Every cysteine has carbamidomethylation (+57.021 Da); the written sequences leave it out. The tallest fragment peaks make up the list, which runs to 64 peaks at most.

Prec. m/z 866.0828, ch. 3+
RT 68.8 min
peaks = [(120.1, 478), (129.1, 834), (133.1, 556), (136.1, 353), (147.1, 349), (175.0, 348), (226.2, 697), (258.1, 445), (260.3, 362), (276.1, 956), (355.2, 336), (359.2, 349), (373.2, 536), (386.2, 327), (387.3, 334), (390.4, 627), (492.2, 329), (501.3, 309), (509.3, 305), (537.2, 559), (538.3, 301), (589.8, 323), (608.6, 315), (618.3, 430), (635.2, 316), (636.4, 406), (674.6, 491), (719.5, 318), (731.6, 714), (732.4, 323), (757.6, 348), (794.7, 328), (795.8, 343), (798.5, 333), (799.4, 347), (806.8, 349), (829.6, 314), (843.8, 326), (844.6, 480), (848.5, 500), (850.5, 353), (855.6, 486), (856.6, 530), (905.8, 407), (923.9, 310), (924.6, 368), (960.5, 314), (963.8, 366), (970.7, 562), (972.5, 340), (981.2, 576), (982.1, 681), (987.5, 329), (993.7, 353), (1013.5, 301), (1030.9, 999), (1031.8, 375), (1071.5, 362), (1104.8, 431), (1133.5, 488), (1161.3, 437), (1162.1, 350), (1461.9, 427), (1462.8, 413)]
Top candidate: DCNFVNCPKPCSFDGALLQILK
Estimated probability: 0.99
Modifications: only the fixed ones; Elemental formula: C113H178N30O34S3; Monoisotopic mass: 2595.2284 Da; Explained intensity: 40%; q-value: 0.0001; Source protein: Hemicentin-1-like von Willebrand factor A domain-containing protein (A0A913XGQ2); Protein positions: 231-252; Species: Exaiptasia diaphana; Order not fixed by the main ion series: D1-C2, N3-F4, N6-P8, P10-F13, A16-L18
Peak assignments: 147.1 -> y1 | 260.3 -> y2 | 373.2 -> y3 | 501.3 -> y4 | 798.5 -> y7 | 855.6 -> y8 | 970.7 -> y9 | 1461.9 -> y13 | 731.6 -> y13++ | 795.8 -> y14++ | 981.2 -> y17++ | 1030.9 -> y18++ | 1161.3 -> y20++ | 276.1 -> b2 | 537.2 -> b4 | 636.4 -> b5 | 129.1 -> y1-H2O | 258.1 -> b2-H2O | 618.3 -> b5-H2O | 120.1 -> imm. F | 1462.8 -> y13 13C

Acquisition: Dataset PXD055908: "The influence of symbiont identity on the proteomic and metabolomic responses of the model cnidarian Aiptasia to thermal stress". The sample derives from Exaiptasia diaphana. Conditions of this sample: material: host tissue fraction (symbionts removed). Peptides were produced with trypsin as the protease. The instrument in this experiment was Orbitrap Fusion Lumos; ions were fragmented by HCD. Fragment masses are of low resolution, good to about 0.5 m/z.